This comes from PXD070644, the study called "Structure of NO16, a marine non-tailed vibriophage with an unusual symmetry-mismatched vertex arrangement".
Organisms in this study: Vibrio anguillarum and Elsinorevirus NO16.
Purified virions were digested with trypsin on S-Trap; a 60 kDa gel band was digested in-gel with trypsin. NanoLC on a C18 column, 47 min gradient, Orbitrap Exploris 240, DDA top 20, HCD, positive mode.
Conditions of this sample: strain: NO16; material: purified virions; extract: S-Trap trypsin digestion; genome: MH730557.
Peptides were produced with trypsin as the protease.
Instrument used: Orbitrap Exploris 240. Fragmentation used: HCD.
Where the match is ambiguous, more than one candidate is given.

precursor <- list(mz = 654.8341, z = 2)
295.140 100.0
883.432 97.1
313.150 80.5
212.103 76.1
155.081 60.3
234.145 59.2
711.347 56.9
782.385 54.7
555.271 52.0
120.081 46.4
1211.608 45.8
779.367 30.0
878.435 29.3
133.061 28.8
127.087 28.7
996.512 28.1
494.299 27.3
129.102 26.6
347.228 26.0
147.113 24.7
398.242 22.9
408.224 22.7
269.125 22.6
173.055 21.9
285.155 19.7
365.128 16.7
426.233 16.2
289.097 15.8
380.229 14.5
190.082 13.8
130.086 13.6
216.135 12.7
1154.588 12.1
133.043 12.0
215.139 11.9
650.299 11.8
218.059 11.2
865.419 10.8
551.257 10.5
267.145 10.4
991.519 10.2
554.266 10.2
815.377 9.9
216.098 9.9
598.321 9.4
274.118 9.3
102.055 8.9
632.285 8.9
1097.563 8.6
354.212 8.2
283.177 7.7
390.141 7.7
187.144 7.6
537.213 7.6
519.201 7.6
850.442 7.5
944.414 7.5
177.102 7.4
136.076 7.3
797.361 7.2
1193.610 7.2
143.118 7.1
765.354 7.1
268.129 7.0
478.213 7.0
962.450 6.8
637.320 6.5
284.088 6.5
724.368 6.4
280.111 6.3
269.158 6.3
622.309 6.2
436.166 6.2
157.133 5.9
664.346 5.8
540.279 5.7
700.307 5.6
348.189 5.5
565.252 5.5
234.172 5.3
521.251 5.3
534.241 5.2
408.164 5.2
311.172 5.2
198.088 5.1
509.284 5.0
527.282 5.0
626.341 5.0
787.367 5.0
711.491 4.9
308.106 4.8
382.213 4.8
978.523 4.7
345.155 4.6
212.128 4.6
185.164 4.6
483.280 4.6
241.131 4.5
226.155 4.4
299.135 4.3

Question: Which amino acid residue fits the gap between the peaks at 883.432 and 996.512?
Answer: It works out to 113.080, which fits leucine or isoleucine (L/I) (residue mass 113.084).

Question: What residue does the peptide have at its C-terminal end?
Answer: K (lysine).

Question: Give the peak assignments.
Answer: 147.113 y(1) +K, 234.145 y(2) +S, 347.228 y(3) +L, 494.299 y(4) +F, 711.347 y(6) +GC(cam), 782.385 y(7) +A, 883.432 y(8) +T, 996.512 y(9) +I, 1097.563 y(10) +T, 1154.588 y(11) +G, 1211.608 y(12) +G, 155.081 b(2) +PG, 212.103 b(3) +G, 313.150 b(4) +T, 426.233 b(5) +I, 527.282 b(6) +T, 598.321 b(7) +A, 815.377 b(9) +GC(cam), 129.102 y(1)-H2O, 130.086 y(1)-NH3, 216.135 y(2)-H2O, 765.354 y(7)-NH3, 865.419 y(8)-H2O, 540.279 y(10)-H2O^2, 295.140 b(4)-H2O, 408.224 b(5)-H2O, 797.361 b(9)-H2O, 127.087 a(2), 285.155 a(4), 398.242 a(5), 187.144 internal-TI-CO, 198.088 internal-GGT-H2O, 215.139 internal-TI, 216.098 internal-GGT, 218.059 internal-GC(cam), 280.111 internal-C(cam)F-CO, 289.097 internal-AGC(cam), 308.106 internal-C(cam)F, 348.189 internal-FLS, 365.128 internal-GC(cam)F, 390.141 internal-TAGC(cam), 436.166 internal-AGC(cam)F, 478.213 internal-GC(cam)FL, 120.081 imm F, 133.043 imm C(cam)

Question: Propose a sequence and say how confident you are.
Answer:
1. PGGTITAGC(cam)FLSK [0.99]

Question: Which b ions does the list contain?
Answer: b2, b3, b4, b5, b6, b7 and b9.